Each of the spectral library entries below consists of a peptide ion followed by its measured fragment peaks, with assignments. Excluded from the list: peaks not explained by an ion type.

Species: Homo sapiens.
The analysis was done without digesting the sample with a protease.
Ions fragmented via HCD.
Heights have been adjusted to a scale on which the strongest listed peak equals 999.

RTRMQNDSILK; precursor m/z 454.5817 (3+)
104.053 25 immonium M
129.102 262 y1-H2O
130.086 248 y1-NH3
147.113 223 y1
260.195 95 y2
394.204 52 b6++
397.229 30 b3-NH3
443.204 87 b7-NH3++
451.717 999 b7++
486.229 101 b8-H2O++
495.232 679 b8++
528.272 20 b4-NH3
543.260 31 b9-NH3++
551.778 139 b9++
608.316 37 b10++
885.395 29 b7-NH3
971.450 25 b8-H2O
972.438 56 b8-NH3
989.456 32 b8
Assignment confidence: near certain